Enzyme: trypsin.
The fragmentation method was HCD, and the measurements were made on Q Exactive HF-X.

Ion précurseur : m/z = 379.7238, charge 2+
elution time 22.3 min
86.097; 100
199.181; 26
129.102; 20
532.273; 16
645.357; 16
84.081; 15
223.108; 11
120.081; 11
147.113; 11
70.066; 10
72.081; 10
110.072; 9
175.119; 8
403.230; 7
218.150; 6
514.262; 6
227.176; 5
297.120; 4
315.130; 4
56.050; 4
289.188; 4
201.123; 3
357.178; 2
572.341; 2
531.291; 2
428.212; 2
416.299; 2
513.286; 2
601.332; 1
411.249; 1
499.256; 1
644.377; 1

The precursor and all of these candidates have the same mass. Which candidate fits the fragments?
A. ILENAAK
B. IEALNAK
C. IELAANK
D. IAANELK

Candidate A, ILENAAK. Ion matches (b and y): 7 for A, 3 for B, 3 for C and 3 for D.

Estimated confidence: 0.99
Interpreted peaks: 147.113 is y1, 218.150 is y2, 289.188 is y3, 403.230 is y4, 532.273 is y5, 645.357 is y6, 227.176 is b2, 129.102 is y1-H2O, 201.123 is y2-NH3, 514.262 is y5-H2O, 199.181 is a2, 297.120 is ENA-H2O internal, 315.130 is ENA internal, 357.178 is LEN internal, 428.212 is LENA internal, 84.081 is imm(K-NH3), 86.097 is imm(L/I)